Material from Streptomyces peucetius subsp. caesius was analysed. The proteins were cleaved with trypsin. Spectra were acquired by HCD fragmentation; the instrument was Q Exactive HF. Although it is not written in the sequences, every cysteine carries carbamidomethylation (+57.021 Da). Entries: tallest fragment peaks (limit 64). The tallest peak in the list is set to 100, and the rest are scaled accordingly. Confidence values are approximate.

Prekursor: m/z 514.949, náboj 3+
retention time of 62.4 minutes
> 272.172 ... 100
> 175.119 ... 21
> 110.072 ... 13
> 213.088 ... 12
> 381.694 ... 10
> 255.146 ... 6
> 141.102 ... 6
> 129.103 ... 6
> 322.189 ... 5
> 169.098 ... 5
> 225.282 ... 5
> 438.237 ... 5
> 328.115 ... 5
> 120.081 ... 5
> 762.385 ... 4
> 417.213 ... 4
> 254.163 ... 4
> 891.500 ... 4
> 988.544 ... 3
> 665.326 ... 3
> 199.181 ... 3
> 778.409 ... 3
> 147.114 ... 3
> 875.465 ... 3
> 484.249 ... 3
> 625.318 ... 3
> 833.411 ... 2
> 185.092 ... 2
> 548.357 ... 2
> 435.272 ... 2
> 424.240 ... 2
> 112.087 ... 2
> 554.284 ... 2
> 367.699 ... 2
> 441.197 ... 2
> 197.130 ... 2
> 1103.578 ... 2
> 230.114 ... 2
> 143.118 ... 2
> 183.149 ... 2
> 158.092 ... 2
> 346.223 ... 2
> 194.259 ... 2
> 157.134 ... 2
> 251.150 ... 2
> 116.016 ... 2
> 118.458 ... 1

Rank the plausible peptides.
APDDLLAHLLPDPR
Estimated confidence: confident, 99%
Alternatives: n/a

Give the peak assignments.
272.172 is y2, 175.119 is y1, 110.072 is immonium H, 213.088 is int. PD, 255.146 is y2-NH3, 141.102 is a2, 322.189 is int. LAH, 169.098 is b2, 328.115 is int. PDD, 417.213 is b8^2, 254.163 is y2-H2O, 484.249 is y4, 625.318 is b6, 833.411 is b8, 185.092 is int. PD-CO, 435.272 is int. LLAH, 424.240 is y7^2, 112.087 is immonium R-NH3, 554.284 is int. PDDLL, 441.197 is int. PDDL, 158.092 is y1-NH3, 251.150 is int. HL

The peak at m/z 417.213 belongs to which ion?
The ion observed at m/z 417.213 is b8^2. It represents the first 8 residues (APDDLLAH), charge 2+.

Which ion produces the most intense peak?
Peak m/z 272.172 -> y2: the last 2 residues (PR), charge 1+.